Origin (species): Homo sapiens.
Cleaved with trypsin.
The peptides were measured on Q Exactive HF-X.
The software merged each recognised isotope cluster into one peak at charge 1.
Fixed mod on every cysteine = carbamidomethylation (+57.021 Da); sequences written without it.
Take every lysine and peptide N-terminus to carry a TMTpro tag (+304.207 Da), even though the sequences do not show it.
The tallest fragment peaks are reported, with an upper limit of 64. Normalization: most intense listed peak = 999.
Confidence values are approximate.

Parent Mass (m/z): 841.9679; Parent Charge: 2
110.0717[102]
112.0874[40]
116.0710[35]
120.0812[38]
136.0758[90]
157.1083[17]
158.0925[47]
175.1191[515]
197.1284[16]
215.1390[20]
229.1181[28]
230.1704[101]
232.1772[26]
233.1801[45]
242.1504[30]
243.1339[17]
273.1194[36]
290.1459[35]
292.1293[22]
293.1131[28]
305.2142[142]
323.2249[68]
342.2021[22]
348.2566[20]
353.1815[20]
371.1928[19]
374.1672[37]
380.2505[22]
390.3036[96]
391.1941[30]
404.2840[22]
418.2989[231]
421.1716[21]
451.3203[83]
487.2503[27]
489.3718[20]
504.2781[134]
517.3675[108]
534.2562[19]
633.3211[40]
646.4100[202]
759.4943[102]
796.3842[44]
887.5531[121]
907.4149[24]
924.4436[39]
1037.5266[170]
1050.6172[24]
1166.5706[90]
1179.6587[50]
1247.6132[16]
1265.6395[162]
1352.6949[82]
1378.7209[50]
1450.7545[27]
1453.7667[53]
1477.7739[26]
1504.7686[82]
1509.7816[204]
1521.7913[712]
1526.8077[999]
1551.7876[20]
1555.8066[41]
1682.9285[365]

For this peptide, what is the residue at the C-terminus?
R, arginine.

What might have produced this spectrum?
LVEIQYELTDR
Certainty: high

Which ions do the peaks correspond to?
mz,ion
175.1191,y1
290.1459,y2
391.1941,y3
504.2781,y4
633.3211,y5
796.3842,y6
924.4436,y7
1037.5266,y8
1166.5706,y9
1265.6395,y10
418.2989,b1
517.3675,b2
646.4100,b3
759.4943,b4
887.5531,b5
1050.6172,b6
1179.6587,b7
157.1083,y1-H2O
158.0925,y1-NH3
273.1194,y2-NH3
374.1672,y3-NH3
487.2503,y4-NH3
907.4149,y7-NH3
390.3036,a1
489.3718,a2
1682.9285,p
197.1284,LT-H2O internal
215.1390,LT internal
229.1181,VE internal
242.1504,IQ internal
243.1339,EI internal
292.1293,QY internal
293.1131,YE internal
342.2021,VEI internal
353.1815,EIQ-H2O internal
371.1928,EIQ internal
421.1716,QYE internal
534.2562,EIQY internal
112.0874,R-NH3 immonium
136.0758,Y immonium
305.2142,whole tag